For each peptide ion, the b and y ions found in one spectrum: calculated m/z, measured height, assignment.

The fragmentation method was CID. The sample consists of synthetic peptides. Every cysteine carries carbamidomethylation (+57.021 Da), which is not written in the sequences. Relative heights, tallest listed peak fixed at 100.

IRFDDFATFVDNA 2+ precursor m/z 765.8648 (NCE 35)
[270.1924,4] b2
[319.1248,13] y3
[417.2609,4] b3
[418.1932,10] y4
[433.2138,2] b7²⁺
[483.7376,1] b8²⁺
[532.2878,12] b4
[557.2719,5] b9²⁺
[565.2617,20] y5
[606.8060,13] b10²⁺
[647.3148,23] b5
[664.3195,33] b11²⁺
[666.3093,21] y6
[709.3228,4] y12²⁺
[721.3409,100] b12²⁺
[737.3464,20] y7
[794.3832,12] b6
[865.4203,33] b7
[884.4149,8] y8
[966.4680,43] b8
[999.4418,6] y9
[1113.5364,49] b9
[1114.4688,20] y10
[1212.6047,61] b10
[1261.5371,12] y11
[1327.6317,20] b11
[1417.6383,1] y12
[1441.6747,1] b12

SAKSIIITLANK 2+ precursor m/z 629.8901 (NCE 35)
[261.1557,13] y2
[287.1714,17] b3
[330.2080,3] y6²⁺
[332.1928,13] y3
[357.2314,4] b7²⁺
[374.2034,19] b4
[443.2920,7] y8²⁺
[445.2769,25] y4
[464.2973,6] b9²⁺
[487.2875,28] b5
[546.3246,55] y5
[550.8555,69] y10²⁺
[586.3741,28] y11²⁺
[600.3715,39] b6
[659.4086,61] y6
[713.4556,39] b7
[772.4927,84] y7
[814.5033,26] b8
[885.5768,48] y8
[927.5873,16] b9
[972.6088,100] y9
[998.6245,17] b10
[1100.7037,6] y10
[1112.6674,16] b11

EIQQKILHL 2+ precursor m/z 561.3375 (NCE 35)
[243.1339,3] b2
[248.1681,1] y4²⁺
[269.1608,29] y2
[312.2156,1] y5²⁺
[314.1767,1] b5²⁺
[371.1925,3] b3
[376.2449,1] y6²⁺
[382.2449,12] y3
[427.2607,1] b7²⁺
[440.2742,15] y7²⁺
[495.7902,100] b8²⁺
[496.8162,18] y8²⁺
[499.2511,3] b4
[623.4239,16] y5
[627.3461,3] b5
[740.4301,8] b6
[751.4825,15] y6
[853.5142,22] b7
[879.5411,11] y7
[990.5731,1] b8
[992.6251,1] y8

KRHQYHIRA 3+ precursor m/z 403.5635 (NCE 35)
[180.1237,3] y3²⁺
[211.6348,13] b3²⁺
[246.1561,15] y2
[248.6532,45] y4²⁺
[275.6641,10] b4²⁺
[285.2033,15] b2
[330.1848,26] y5²⁺
[357.1957,47] b5²⁺
[359.2401,89] y3
[394.2141,37] y6²⁺
[422.2623,45] b3
[425.7252,37] b6²⁺
[462.7436,31] y7²⁺
[482.2672,14] b7²⁺
[496.2990,100] y4
[540.7941,30] y8²⁺
[550.3209,6] b4
[659.3624,26] y5
[713.3842,7] b5
[787.4210,5] y6
[924.4799,1] y7

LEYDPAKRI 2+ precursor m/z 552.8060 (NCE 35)
[243.1339,32] b2
[244.1712,3] y4²⁺
[288.2030,4] y2
[292.6976,25] y5²⁺
[350.2110,2] y6²⁺
[406.1973,8] b3
[409.2082,1] b7²⁺
[416.2980,3] y3
[431.7427,82] y7²⁺
[487.2587,25] b8²⁺
[487.3351,25] y4
[496.2640,90] y8²⁺
[521.2242,25] b4
[584.3879,100] y5
[618.2770,1] b5
[689.3141,1] b6
[699.4148,16] y6
[817.4091,1] b7
[862.4781,34] y7
[973.5101,1] b8
[991.5208,2] y8

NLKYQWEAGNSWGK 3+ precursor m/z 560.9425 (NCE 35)
[195.6104,1] y3²⁺
[204.1343,7] y2
[228.1343,14] b2
[239.1264,1] y4²⁺
[260.1499,5] b4²⁺
[296.1479,3] y5²⁺
[324.1792,5] b5²⁺
[324.6586,5] y6²⁺
[356.2292,5] b3
[360.1772,12] y7²⁺
[390.2136,7] y3
[417.2189,28] b6²⁺
[477.2456,10] y4
[481.7402,97] b7²⁺
[517.2587,41] b8²⁺
[517.7382,56] y9²⁺
[519.2925,21] b4
[545.7695,35] b9²⁺
[581.7675,1] y10²⁺
[591.2885,13] y5
[602.7909,46] b10²⁺
[646.3069,8] b11²⁺
[647.3511,19] b5
[648.3100,71] y6
[663.2991,9] y11²⁺
[719.3471,100] y7
[727.3466,81] y12²⁺
[739.3466,6] b12²⁺
[767.8573,8] b13²⁺
[783.8886,7] y13²⁺
[833.4304,9] b6
[848.3897,19] y8
[962.4730,8] b7
[1033.5101,1] b8
[1034.4690,1] y9

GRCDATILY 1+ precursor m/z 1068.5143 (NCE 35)
[374.1605,8] b3
[489.1874,100] b4
[509.2970,1] y4
[560.2245,12] b5
[580.3341,1] y5
[661.2722,10] b6
[695.3610,2] y6
[774.3563,40] b7
[855.3917,2] y7
[887.4404,90] b8
[1011.4928,3] y8

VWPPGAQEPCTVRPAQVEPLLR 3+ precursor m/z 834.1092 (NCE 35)
[286.1550,7] b2
[288.2030,1] y2
[314.1949,1] y5²⁺
[383.2078,3] b3
[401.2871,1] y3
[427.7584,1] y7²⁺
[463.2769,1] y8²⁺
[480.2605,1] b4
[498.3398,3] y4
[537.2820,2] b5
[589.8538,3] y10²⁺
[608.3191,2] b6
[627.3824,1] y5
[639.3881,3] y11²⁺
[726.4509,4] y6
[736.3777,2] b7
[788.3904,2] b14²⁺
[818.4536,9] y14²⁺
[823.9090,2] b15²⁺
[854.5094,1] y7
[865.4203,2] b8
[882.9749,3] y15²⁺
[925.5466,1] y8
[937.4725,1] b17²⁺
[947.0042,4] y16²⁺
[962.4730,2] b9
[982.5228,3] y17²⁺
[1022.5993,2] y9
[1050.5201,3] b19²⁺
[1059.5598,42] y19²⁺
[1108.0862,100] y20²⁺
[1122.5037,1] b10
[1163.6042,1] b21²⁺
[1178.7004,2] y10
[1223.5514,1] b11
[1277.7688,1] y11
[1322.6198,1] b12
[1378.8165,1] y12
[1478.7209,1] b13
[1538.8472,1] y13
[1635.8999,1] y14

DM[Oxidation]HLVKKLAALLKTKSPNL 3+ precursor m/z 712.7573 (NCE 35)
[246.1448,5] y2
[257.1099,2] b4²⁺
[263.0696,2] b2
[330.1898,3] y6²⁺
[343.1976,20] y3
[394.2372,4] y7²⁺
[400.1285,9] b3
[430.2296,22] y4
[434.7391,5] b7²⁺
[450.7793,6] y8²⁺
[491.2811,5] b8²⁺
[507.3213,5] y9²⁺
[513.2126,23] b4
[526.7997,14] b9²⁺
[558.3246,25] y5
[562.3182,23] b10²⁺
[578.3585,11] y11²⁺
[612.2810,32] b5
[618.8603,100] b11²⁺
[634.9005,29] y12²⁺
[659.3723,98] y6
[739.4498,40] b13²⁺
[740.3760,18] b6
[762.9954,32] y14²⁺
[787.4672,51] y7
[789.9736,20] b14²⁺
[812.5297,44] y15²⁺
[854.0211,85] b15²⁺
[868.4709,16] b7
[869.0717,20] y16²⁺
[897.5371,62] b16²⁺
[900.5513,46] y8
[937.6011,35] y17²⁺
[946.0635,30] b17²⁺
[981.5550,10] b8
[1013.6354,9] y9
[1052.5922,4] b9
[1084.6725,5] y10
[1123.6293,4] b10
[1155.7096,4] y11
[1236.7133,3] b11
[1268.7937,3] y12
[1349.7974,4] b12
[1578.9399,1] b14

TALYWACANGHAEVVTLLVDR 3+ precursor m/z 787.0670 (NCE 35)
[251.6528,1] y4²⁺
[286.1761,7] b3
[290.1459,3] y2
[308.1949,1] y5²⁺
[389.2143,9] y3
[408.2529,1] y7²⁺
[449.2395,8] b4
[502.2984,16] y4
[522.3084,2] y9²⁺
[615.3824,12] y5
[623.2771,5] b11²⁺
[626.3564,5] y11²⁺
[635.3188,13] b5
[654.8671,10] y12²⁺
[706.3559,13] b6
[716.4301,25] y6
[723.3170,22] b13²⁺
[747.4072,12] y14²⁺
[772.8512,51] b14²⁺
[815.4985,20] y7
[822.3854,8] b15²⁺
[827.4225,41] y15²⁺
[862.9410,71] y16²⁺
[866.3865,6] b7
[914.5670,10] y8
[929.4512,8] b17²⁺
[937.4236,7] b8
[955.9807,100] y17²⁺
[985.9933,7] b18²⁺
[1035.5275,5] b19²⁺
[1037.5123,69] y18²⁺
[1043.6095,6] y9
[1051.4666,2] b9
[1108.4880,1] b10
[1114.6466,3] y10
[1245.5470,1] b11
[1251.7056,1] y11
[1308.7271,1] y12
[1445.6267,1] b13
[1493.8070,1] y14
[1544.6951,1] b14
[1643.7634,1] b15

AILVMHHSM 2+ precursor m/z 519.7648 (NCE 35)
[150.0583,4] y1
[185.1284,29] b2
[237.0903,9] y2
[256.1077,2] y4²⁺
[298.2125,44] b3
[321.6280,4] y5²⁺
[333.1938,1] b6²⁺
[371.1622,22] y6²⁺
[374.1493,21] y3
[397.2809,17] b4
[427.7042,100] y7²⁺
[445.2393,52] b8²⁺
[484.2462,17] y8²⁺
[511.2082,86] y4
[528.3214,2] b5
[642.2487,61] y5
[665.3803,9] b6
[741.3171,57] y6
[802.4393,13] b7
[854.4011,55] y7
[889.4713,10] b8
[967.4852,1] y8